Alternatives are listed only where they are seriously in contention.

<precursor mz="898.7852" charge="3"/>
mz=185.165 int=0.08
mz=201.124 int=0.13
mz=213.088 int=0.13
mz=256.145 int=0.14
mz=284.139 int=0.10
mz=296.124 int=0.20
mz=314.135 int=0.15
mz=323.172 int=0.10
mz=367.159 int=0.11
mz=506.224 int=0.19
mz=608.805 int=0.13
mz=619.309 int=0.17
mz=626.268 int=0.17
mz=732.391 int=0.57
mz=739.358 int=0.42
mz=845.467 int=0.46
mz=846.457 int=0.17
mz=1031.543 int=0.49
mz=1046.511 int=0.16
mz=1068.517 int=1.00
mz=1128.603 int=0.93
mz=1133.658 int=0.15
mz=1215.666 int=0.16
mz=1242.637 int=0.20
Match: [Carbamidomethyl]-TC[Carbamidomethyl]AVHITLDPDTANPWLILSEDR
Posterior probability: 30%
Lower-ranked matches: TC[Carbamidomethyl]AVH[Carbamidomethyl]ITLDPDTANPWLILSEDR (prob. 5%); other (prob. 65%)
Neutral mass: 2693.334 Da
Fragment assignments, taking the likeliest candidate: 1068.52 -> b9, 1128.60 -> y9, 732.39 -> y6, 1031.54 -> y8, 845.47 -> y7, 739.36 -> b6, 296.12 -> int(PDT-H2O), 1242.64 -> y10, 506.22 -> y4, 626.27 -> b5, 619.31 -> y5, 314.14 -> int(PDT), 256.15 -> int(PW-CO), 213.09 -> int(DP), 201.12 -> int(LS), 284.14 -> int(PW)

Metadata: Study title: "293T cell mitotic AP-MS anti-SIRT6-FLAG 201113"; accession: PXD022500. The origin of the sample is Homo sapiens. Conditions of this sample: strain: HEK293T; material: cells; treatment: paclitaxel (mitotic arrest); time: mitosis; medium: DMEM with 10% fetal bovine serum; extract: anti-FLAG immunoprecipitation, in-gel digest. The peptides result from digestion with trypsin. The mass spectrometer used was Q Exactive HF, with HCD as the fragmentation method.